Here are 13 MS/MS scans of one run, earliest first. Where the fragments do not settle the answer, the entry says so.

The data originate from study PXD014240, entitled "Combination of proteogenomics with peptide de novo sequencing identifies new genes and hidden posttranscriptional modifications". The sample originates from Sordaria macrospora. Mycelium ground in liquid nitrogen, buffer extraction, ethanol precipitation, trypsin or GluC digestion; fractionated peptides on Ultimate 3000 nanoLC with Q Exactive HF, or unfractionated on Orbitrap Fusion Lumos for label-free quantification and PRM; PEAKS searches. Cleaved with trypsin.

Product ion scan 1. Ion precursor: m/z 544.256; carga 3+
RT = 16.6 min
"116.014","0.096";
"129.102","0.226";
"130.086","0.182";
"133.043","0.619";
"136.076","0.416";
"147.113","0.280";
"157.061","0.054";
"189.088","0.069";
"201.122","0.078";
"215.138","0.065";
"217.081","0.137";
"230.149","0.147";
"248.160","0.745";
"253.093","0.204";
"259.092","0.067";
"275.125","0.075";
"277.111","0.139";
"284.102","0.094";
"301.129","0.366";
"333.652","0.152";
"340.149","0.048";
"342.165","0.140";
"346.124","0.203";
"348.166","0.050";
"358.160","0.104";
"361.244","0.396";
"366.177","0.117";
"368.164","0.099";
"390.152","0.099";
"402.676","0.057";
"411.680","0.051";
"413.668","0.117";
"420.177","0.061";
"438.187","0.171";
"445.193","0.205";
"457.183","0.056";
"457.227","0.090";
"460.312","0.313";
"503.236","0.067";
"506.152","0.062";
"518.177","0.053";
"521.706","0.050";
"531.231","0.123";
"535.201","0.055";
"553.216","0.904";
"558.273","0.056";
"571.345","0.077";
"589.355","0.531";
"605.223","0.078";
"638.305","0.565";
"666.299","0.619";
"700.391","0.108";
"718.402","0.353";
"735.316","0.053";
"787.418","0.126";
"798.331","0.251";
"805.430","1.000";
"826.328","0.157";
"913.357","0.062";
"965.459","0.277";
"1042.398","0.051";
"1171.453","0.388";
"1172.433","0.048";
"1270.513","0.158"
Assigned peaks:
- 147.113: y1
- 248.160: y2
- 361.244: y3
- 460.312: y4
- 589.355: y5
- 718.402: y6
- 805.430: y7
- 965.459: y8
- 301.129: b2
- 438.187: b3
- 553.216: b4
- 277.111: b4++
- 666.299: b5
- 333.652: b5++
- 826.328: b6
- 413.668: b6++
- 913.357: b7
- 457.183: b7++
- 1042.398: b8
- 521.706: b8++
- 1171.453: b9
- 1270.513: b10
- 129.102: y1-H2O
- 130.086: y1-NH3
- 230.149: y2-H2O
- 571.345: y5-H2O
- 700.391: y6-H2O
- 787.418: y7-H2O
- 420.177: b3-H2O
- 535.201: b4-H2O
- 638.305: a5
- 798.331: a6
- 189.088: int. SE-CO
- 215.138: int. IT
- 217.081: int. SE
- 253.093: int. HD
- 259.092: int. EE
- 275.125: int. HH
- 340.149: int. EEV-H2O
- 346.124: int. SEE
- 358.160: int. EEV
- 366.177: int. HDL
- 390.152: int. HHD
- 445.193: int. SEEV
- 503.236: int. HHDL
- 506.152: int. C(cam)SEE
- 133.043: immonium C(cam)
- 136.076: immonium Y
Sequences that fit:
* YHHDLC(cam)SEEVITK	99%
Protein: W2 domain-containing protein (SMACR_06459, A0A8S8ZMJ6)
Residues: 368-380

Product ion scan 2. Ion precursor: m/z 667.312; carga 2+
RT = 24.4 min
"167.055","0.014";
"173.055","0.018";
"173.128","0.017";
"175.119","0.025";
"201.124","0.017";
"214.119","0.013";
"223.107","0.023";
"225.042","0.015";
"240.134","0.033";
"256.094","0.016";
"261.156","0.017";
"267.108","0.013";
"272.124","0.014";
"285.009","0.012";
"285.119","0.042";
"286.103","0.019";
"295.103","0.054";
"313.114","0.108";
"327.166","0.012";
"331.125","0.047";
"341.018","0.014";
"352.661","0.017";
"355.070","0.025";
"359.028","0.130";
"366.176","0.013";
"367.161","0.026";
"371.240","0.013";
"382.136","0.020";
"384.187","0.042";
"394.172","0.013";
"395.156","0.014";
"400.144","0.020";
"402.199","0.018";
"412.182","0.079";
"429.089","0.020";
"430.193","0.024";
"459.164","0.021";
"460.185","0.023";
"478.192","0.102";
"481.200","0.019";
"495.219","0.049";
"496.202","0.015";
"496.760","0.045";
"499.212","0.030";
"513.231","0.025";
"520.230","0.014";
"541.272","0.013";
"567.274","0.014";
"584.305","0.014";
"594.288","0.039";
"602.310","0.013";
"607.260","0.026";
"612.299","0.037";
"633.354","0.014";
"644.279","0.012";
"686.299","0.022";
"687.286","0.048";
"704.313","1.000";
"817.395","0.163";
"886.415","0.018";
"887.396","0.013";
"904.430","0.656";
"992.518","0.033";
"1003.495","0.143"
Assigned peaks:
- 175.119: y1
- 520.230: y4
- 607.260: y5
- 704.313: y6
- 352.661: y6++
- 817.395: y7
- 904.430: y8
- 1003.495: y9
- 173.055: b2
- 331.125: b4
- 430.193: b5
- 686.299: y6-H2O
- 687.286: y6-NH3
- 886.415: y8-H2O
- 887.396: y8-NH3
- 313.114: b4-H2O
- 412.182: b5-H2O
- 499.212: b6-H2O
- 612.299: b7-H2O
- 402.199: a5
- 173.128: int. TV-CO
- 201.124: int. TV
- 459.164: int. PSNC(cam)
Sequences that fit:
* GDGTVSLPSNC(cam)AR	99%
Protein: DUF7907 domain-containing protein (SMACR_09233, A0A8S8ZDT7)
Residues: 212-224

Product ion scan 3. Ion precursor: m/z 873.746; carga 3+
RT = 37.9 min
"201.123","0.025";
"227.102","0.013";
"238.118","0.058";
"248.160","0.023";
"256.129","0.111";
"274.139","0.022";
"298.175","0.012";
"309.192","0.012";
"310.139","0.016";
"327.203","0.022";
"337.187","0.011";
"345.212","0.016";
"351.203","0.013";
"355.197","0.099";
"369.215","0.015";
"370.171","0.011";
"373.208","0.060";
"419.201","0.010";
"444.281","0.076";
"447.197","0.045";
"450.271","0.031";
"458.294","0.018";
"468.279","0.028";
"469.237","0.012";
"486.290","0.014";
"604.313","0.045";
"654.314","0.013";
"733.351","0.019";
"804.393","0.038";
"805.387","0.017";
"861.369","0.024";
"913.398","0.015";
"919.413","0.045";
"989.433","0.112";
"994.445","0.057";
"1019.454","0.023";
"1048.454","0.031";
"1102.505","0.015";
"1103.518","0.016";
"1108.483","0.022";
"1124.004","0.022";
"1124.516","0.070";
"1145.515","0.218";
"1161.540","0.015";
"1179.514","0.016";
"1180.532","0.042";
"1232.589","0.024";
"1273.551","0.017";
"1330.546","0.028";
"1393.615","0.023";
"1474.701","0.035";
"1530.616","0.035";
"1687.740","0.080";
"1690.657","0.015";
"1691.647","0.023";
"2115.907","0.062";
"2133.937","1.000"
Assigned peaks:
- 248.160: y2
- 444.281: y4
- 604.313: y5
- 733.351: y6
- 804.393: y7
- 919.413: y8
- 1048.454: y9
- 1145.515: y10
- 1273.551: y12
- 1687.740: y16
- 2133.937: y20
- 1124.004: y21++
- 274.139: b3
- 373.208: b4
- 486.290: b5
- 1474.701: b15
- 2115.907: y20-H2O
- 256.129: b3-H2O
- 355.197: b4-H2O
- 468.279: b5-H2O
- 345.212: a4
- 458.294: a5
- 201.123: int. TV
- 227.102: int. PE
- 298.175: int. PVT
- 310.139: int. PPD
- 447.197: int. PPDH
Sequences that fit:
* ATTVLPPDHPSTEGAPEDAEC(cam)PVTK	98%
Protein: Uncharacterized protein (SMACR_03617, A0A8S8ZZ68)
Residues: 99-123

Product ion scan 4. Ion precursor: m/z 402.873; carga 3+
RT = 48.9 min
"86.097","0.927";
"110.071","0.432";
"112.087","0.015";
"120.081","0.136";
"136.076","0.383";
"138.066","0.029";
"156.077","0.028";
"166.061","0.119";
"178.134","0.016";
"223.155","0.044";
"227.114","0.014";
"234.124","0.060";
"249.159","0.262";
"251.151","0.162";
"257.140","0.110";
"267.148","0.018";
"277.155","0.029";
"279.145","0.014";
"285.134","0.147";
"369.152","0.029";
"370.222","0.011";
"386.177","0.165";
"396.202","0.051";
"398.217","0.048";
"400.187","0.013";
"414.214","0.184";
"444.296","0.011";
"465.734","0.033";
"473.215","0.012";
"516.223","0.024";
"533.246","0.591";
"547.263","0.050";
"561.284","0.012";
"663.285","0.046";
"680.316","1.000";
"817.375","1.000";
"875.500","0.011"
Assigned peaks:
- 386.177: y4
- 533.246: y5
- 680.316: y6
- 817.375: y7
- 465.734: y8++
- 547.263: y9++
- 277.155: b2
- 156.077: y3-H2O++
- 369.152: y4-NH3
- 516.223: y5-NH3
- 663.285: y6-NH3
- 400.187: y7-H2O++
- 249.159: a2
- 223.155: int. IH-CO
- 251.151: int. IH
- 257.140: int. HF-CO
- 285.134: int. HF
- 398.217: int. IHF
- 414.214: int. YIH
- 561.284: int. YIHF
- 86.097: immonium L/I
- 110.071: immonium H
- 112.087: immonium R-NH3
- 120.081: immonium F
- 136.076: immonium Y
Sequences that fit:
* IYIHFFGD(-h2o)GR	85%

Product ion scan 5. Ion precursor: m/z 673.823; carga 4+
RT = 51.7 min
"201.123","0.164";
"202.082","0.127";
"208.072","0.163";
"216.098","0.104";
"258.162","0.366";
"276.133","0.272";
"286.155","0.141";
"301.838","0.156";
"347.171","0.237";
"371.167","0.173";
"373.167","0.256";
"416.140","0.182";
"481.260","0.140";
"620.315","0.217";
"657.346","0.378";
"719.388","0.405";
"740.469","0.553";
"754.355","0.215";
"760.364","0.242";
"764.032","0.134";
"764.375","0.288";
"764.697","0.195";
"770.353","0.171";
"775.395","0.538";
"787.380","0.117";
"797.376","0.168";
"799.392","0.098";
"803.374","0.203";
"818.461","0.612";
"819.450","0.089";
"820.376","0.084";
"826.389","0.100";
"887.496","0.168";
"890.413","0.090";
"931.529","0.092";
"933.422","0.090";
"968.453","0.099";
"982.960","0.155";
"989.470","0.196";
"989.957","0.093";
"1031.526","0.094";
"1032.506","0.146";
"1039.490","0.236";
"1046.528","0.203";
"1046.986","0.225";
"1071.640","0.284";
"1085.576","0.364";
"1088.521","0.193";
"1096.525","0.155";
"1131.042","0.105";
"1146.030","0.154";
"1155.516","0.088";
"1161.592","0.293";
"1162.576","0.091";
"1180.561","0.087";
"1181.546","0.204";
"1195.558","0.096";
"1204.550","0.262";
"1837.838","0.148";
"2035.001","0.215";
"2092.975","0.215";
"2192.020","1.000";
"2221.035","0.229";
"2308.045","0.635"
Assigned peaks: no ion series assigned
Sequences that fit: no peptide assigned

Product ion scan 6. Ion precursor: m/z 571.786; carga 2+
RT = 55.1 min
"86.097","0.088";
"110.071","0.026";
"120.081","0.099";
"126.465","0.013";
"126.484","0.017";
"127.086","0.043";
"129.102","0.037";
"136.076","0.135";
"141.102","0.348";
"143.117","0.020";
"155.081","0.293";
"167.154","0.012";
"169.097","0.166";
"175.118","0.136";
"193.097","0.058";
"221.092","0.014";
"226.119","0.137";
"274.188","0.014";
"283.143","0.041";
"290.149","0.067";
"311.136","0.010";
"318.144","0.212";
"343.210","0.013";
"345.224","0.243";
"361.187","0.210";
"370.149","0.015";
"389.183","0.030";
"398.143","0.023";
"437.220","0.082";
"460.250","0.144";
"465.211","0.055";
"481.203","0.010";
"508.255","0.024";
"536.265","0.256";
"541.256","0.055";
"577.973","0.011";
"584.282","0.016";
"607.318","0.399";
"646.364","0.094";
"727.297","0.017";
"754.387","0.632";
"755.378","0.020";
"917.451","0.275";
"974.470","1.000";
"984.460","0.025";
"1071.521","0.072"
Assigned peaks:
- 175.118: y1
- 274.188: y2
- 345.224: y3
- 460.250: y4
- 607.318: y5
- 754.387: y6
- 917.451: y7
- 974.470: y8
- 1071.521: y9
- 536.265: y9++
- 169.097: b2
- 226.119: b3
- 389.183: b4
- 141.102: a2
- 361.187: a4
- 127.086: int. PG-CO
- 155.081: int. PG
- 193.097: int. GY-CO
- 221.092: int. GY
- 283.143: int. YF-CO
- 311.136: int. YF
- 318.144: int. PGY
- 465.211: int. PGYF
- 120.081: immonium F
- 136.076: immonium Y
Sequences that fit:
* APGYFFDAVR	99%
Protein: Non-repetitive nucleoporin (SMACR_01145, A0A8S8ZP08)
Residues: 508-517

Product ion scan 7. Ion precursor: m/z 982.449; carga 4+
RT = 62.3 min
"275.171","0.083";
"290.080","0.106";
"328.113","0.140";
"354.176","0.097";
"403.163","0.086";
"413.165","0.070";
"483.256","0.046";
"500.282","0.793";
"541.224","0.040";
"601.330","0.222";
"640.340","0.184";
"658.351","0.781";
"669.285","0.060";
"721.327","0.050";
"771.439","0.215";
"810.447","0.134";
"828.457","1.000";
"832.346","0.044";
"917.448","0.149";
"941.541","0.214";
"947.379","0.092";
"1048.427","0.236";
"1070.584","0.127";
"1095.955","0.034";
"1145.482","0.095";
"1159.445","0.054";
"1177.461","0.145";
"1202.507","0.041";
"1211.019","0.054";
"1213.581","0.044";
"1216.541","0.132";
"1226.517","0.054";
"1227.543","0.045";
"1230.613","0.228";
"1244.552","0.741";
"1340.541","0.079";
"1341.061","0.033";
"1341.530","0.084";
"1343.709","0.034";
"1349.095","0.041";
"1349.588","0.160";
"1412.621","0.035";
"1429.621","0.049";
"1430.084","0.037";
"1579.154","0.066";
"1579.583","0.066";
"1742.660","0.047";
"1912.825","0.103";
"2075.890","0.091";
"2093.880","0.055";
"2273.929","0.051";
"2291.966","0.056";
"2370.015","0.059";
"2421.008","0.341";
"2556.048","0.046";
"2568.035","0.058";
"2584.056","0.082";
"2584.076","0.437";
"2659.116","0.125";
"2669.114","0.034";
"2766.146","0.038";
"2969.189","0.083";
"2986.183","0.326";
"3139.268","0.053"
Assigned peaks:
- 275.171: y2
- 500.282: y4
- 601.330: y5
- 658.351: y6
- 771.439: y7
- 828.457: y8
- 941.541: y9
- 1070.584: y10
- 1230.613: y11
- 1343.709: y12
- 328.113: b3
- 1048.427: b9
- 1145.482: b10
- 1244.552: b11
- 1912.825: b17
- 2075.890: b18
- 1095.955: b19++
- 2291.966: b20
- 2421.008: b21
- 1211.019: b21++
- 2584.076: b22
- 483.256: y4-NH3
- 640.340: y6-H2O
- 810.447: y8-H2O
- 1213.581: y11-NH3
- 2969.189: b25-NH3
- 290.080: int. C(cam)E
- 354.176: int. PQQ
- 403.163: int. LC(cam)E
- 413.165: int. PAED
- 541.224: int. PAEDQ
- 669.285: int. PAEDQQ
- 721.327: int. PHKDNE
Sequences that fit:
* PDDPHKDNEPVPAEDQQYDTEYLC(cam)EIGIGTPQQK	98%
Protein: Peptidase A1 domain-containing protein (SMACR_07843, A0A8S8ZLD4)
Residues: 96-129

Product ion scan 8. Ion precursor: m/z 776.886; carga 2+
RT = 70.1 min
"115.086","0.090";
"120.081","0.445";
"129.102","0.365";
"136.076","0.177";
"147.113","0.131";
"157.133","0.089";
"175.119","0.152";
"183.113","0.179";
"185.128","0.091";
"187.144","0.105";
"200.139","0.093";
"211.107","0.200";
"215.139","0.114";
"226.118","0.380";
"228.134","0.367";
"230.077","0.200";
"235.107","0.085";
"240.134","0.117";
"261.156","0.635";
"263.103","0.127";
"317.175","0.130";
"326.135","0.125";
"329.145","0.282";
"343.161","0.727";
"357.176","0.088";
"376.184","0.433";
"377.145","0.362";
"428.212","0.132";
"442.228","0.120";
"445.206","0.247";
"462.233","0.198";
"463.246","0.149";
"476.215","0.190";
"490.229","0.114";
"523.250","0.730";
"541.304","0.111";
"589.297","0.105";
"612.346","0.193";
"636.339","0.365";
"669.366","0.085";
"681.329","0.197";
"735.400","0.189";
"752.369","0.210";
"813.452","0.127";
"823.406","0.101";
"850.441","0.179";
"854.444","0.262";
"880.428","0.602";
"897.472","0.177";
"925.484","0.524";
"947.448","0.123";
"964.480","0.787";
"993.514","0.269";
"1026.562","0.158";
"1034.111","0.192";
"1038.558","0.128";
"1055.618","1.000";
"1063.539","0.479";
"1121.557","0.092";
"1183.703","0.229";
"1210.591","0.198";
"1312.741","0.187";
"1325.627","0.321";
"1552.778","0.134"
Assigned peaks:
- 147.113: y1
- 261.156: y2
- 376.184: y3
- 523.250: y4
- 636.339: y5
- 735.400: y6
- 850.441: y7
- 964.480: y8
- 1063.539: y9
- 1210.591: y10
- 1325.627: y11
- 228.134: b2
- 343.161: b3
- 490.229: b4
- 589.297: b5
- 129.102: y1-H2O
- 947.448: y8-NH3
- 211.107: b2-NH3
- 326.135: b3-NH3
- 200.139: a2
- 462.233: a4
- 230.077: int. ND
- 235.107: int. DF-CO
- 263.103: int. DF
- 329.145: int. VND
- 377.145: int. NDF
- 428.212: int. VNDV
- 442.228: int. NDVI
- 476.215: int. NDFV
- 120.081: immonium F
Sequences that fit:
* LNDFVNDVIFN(deam)NK	95%
Protein: Carnitine O-acetyltransferase, mitochondrial (SMACR_01845, A0A8S9A5W8)
Residues: 371-383

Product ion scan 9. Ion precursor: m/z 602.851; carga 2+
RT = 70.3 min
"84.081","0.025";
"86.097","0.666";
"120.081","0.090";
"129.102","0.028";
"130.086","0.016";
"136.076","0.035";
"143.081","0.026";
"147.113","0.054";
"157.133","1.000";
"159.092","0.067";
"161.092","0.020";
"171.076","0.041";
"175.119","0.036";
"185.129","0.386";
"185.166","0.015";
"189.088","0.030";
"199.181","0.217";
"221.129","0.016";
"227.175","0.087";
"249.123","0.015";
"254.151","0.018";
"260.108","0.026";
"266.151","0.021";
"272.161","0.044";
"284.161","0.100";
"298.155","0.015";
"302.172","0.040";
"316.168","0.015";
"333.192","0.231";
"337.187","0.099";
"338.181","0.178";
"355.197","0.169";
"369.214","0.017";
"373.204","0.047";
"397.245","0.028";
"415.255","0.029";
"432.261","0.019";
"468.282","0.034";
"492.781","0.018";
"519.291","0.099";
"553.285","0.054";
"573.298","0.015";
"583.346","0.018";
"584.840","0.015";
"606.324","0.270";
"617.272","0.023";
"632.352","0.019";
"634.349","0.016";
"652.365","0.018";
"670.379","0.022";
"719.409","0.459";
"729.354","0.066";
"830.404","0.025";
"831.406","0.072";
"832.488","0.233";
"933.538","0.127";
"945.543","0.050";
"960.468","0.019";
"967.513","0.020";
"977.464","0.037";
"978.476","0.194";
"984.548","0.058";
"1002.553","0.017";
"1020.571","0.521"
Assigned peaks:
- 147.113: y1
- 333.192: y2
- 432.261: y3
- 519.291: y4
- 606.324: y5
- 719.409: y6
- 832.488: y7
- 933.538: y8
- 1020.571: y9
- 185.129: b2
- 272.161: b3
- 373.204: b4
- 129.102: y1-H2O
- 130.086: y1-NH3
- 316.168: y2-NH3
- 1002.553: y9-H2O
- 254.151: b3-H2O
- 355.197: b4-H2O
- 468.282: b5-H2O
- 157.133: a2
- 161.092: int. ST-CO
- 171.076: int. ST-H2O
- 189.088: int. ST
- 199.181: int. IL-CO
- 227.175: int. IL
- 284.161: int. IST-H2O
- 302.172: int. IST
- 415.255: int. ISTI
- 84.081: immonium K-NH3
- 86.097: immonium L/I
- 159.092: immonium W
Sequences that fit:
* AISTILSSVWK	99%
Protein: Histidine biosynthesis trifunctional protein (SMACR_02870, A0A8S8ZWA6)
Residues: 192-202

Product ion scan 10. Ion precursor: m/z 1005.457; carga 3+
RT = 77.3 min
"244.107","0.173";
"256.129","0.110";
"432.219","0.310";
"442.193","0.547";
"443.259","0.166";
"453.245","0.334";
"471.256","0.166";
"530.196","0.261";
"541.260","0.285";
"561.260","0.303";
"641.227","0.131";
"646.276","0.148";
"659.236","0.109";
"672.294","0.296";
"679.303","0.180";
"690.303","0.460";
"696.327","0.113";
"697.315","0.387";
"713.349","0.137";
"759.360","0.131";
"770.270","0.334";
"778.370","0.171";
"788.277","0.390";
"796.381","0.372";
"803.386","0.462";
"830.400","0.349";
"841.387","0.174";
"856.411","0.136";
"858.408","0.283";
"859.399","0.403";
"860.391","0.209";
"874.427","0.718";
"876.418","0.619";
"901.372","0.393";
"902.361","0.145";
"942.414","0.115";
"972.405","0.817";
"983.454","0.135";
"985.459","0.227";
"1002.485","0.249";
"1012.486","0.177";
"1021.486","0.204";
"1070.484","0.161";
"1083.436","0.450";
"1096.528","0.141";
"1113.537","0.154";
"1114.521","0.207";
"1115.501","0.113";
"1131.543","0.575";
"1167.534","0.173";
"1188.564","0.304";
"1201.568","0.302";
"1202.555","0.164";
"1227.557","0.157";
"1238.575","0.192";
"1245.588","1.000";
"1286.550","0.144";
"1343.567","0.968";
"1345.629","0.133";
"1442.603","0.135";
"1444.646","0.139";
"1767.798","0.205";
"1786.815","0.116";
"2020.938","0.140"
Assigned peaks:
- 530.196: y4
- 659.236: y5
- 788.277: y6
- 901.372: y7
- 972.405: y8
- 1286.550: y10
- 1343.567: y11
- 672.294: y11++
- 1442.603: y12
- 942.414: y16++
- 471.256: b6
- 713.349: b8
- 876.418: b9
- 1131.543: b12
- 1444.646: b15
- 432.219: y4-H3PO4
- 561.260: y5-H3PO4
- 641.227: y5-H2O
- 690.303: y6-H3PO4
- 770.270: y6-H2O
- 803.386: y7-H3PO4
- 874.427: y8-H3PO4
- 1002.485: y9-H3PO4
- 1083.436: y9-NH3
- 1188.564: y10-H3PO4
- 1245.588: y11-H3PO4
- 453.245: b6-H2O
- 696.327: b8-NH3
- 858.408: b9-H2O
- 859.399: b9-NH3
- 1012.486: b11-H2O
- 1113.537: b12-H2O
- 1114.521: b12-NH3
- 443.259: a6
- 244.107: int. GW
- 256.129: int. PGT
- 442.193: int. PSEQ
- 541.260: int. PSEQV
Sequences that fit:
* GSGLGVQNYPGTPSEQVGWQAIEESTS(ph)R	50%
* GSGLGVQNYPGTPSEQVGWQAIEES(ph)TSR	35%
* GSGLGVQNYPGTPSEQVGWQAIEEST(ph)SR	10%
The fragments leave the site open.
Protein: Altered inheritance of mitochondria protein 21 (SMACR_03393, A0A8S8ZTY2)
Residues: 296-323

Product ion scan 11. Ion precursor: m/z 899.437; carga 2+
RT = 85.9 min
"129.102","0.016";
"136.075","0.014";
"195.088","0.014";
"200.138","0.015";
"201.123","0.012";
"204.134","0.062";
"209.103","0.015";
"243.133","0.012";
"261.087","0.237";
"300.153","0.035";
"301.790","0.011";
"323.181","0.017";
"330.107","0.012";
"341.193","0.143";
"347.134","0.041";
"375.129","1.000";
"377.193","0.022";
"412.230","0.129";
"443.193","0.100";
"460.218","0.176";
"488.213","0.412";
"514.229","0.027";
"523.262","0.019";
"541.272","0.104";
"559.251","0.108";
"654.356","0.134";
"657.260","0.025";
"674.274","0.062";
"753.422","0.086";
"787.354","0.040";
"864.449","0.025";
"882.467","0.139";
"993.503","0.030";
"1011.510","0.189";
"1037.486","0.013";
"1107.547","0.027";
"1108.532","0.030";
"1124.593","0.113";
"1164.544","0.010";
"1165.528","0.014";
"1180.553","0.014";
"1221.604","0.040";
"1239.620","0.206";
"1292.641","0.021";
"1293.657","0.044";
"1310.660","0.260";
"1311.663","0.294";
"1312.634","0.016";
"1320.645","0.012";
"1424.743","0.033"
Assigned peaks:
- 204.134: y2
- 341.193: y3
- 412.230: y4
- 541.272: y5
- 654.356: y6
- 753.422: y7
- 882.467: y8
- 1011.510: y9
- 1124.593: y10
- 1239.620: y11
- 1310.660: y12
- 261.087: b2
- 375.129: b3
- 488.213: b4
- 559.251: b5
- 674.274: b6
- 787.354: b7
- 129.102: y1-H2O
- 323.181: y3-H2O
- 523.262: y5-H2O
- 864.449: y8-H2O
- 993.503: y9-H2O
- 1221.604: y11-H2O
- 1292.641: y12-H2O
- 347.134: a3
- 460.218: a4
- 195.088: int. HG
- 209.103: int. AH
- 243.133: int. LE
- 300.153: int. IAD
- 136.075: immonium Y
- 1311.663: y12 M+1
Sequences that fit:
* YN(-nh3)NIADLEEVLEAHGK	65%
* YNN(-nh3)IADLEEVLEAHGK	5%
The fragments leave the site open.

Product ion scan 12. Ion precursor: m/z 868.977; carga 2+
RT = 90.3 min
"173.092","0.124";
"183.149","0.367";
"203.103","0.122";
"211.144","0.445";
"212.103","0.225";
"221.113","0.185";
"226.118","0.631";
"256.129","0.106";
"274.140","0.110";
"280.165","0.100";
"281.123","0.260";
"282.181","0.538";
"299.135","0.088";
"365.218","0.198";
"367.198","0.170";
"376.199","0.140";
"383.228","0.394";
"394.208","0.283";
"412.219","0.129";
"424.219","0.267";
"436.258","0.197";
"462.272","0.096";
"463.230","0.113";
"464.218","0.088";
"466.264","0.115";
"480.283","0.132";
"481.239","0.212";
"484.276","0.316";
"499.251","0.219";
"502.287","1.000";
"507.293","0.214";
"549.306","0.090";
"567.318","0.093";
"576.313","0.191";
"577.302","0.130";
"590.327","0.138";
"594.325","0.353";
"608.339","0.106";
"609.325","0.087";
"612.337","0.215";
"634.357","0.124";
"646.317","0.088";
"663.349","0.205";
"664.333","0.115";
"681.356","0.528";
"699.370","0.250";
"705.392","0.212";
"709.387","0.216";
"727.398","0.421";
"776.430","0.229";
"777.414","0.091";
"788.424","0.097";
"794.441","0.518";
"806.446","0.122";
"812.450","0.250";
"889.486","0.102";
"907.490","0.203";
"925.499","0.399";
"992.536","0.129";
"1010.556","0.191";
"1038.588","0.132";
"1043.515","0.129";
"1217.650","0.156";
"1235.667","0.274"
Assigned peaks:
- 221.113: y2
- 502.287: y5
- 727.398: y7
- 925.499: y9
- 1038.588: y10
- 212.103: b2
- 299.135: b3
- 412.219: b4
- 499.251: b5
- 612.337: b6
- 699.370: b7
- 812.450: b8
- 1010.556: b10
- 1235.667: b12
- 203.103: y2-H2O
- 274.140: y3-H2O
- 484.276: y5-H2O
- 709.387: y7-H2O
- 907.490: y9-H2O
- 281.123: b3-H2O
- 394.208: b4-H2O
- 481.239: b5-H2O
- 594.325: b6-H2O
- 681.356: b7-H2O
- 794.441: b8-H2O
- 992.536: b10-H2O
- 1217.650: b12-H2O
- 173.092: int. AT
- 183.149: int. LP-CO
- 211.144: int. LP
- 226.118: int. PQ
- 282.181: int. PLA
- 383.228: int. PLAT
- 424.219: int. PTPQ
- 436.258: int. PQPL
- 507.293: int. PQPLA
- 608.339: int. PQPLAT
- 634.357: int. PTPQPL
Sequences that fit:
* NPSLSLSLPTPQPLATT	99%
Protein: Ubiquitin-like domain-containing protein (SMACR_02336, A0A8S8ZYD1)
Residues: 96-112

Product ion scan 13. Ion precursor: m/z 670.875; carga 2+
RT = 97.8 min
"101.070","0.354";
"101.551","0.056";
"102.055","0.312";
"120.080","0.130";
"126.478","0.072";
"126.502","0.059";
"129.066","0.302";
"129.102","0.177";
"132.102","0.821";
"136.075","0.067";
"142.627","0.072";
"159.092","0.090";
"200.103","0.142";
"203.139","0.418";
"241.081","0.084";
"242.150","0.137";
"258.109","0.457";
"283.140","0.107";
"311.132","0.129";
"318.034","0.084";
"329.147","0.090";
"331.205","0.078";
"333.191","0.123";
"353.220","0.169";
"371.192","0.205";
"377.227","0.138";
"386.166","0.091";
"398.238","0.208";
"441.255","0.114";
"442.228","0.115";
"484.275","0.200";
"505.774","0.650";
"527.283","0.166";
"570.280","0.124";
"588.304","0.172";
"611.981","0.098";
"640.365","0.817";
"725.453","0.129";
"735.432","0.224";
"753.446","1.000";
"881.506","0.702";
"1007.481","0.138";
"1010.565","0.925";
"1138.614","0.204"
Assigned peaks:
- 132.102: y1
- 203.139: y2
- 588.304: y6
- 398.238: b3
- 527.283: b4
- 640.365: b5
- 753.446: b6
- 377.227: b6++
- 881.506: b7
- 441.255: b7++
- 1010.565: b8
- 505.774: b8++
- 1138.614: b10
- 242.150: y3-H2O
- 442.228: y5-H2O
- 570.280: y6-H2O
- 735.432: b6-H2O
- 129.102: a1
- 725.453: a6
- 129.066: int. AG
- 200.103: int. AGA
- 258.109: int. QE
- 311.132: int. QEA-H2O
- 329.147: int. QEA
- 371.192: int. IQE
- 386.166: int. QEAG
- 484.275: int. IQEL
- 101.070: immonium Q
- 102.055: immonium E
Sequences that fit:
* (fo)-KIQELLQEAGAL	35%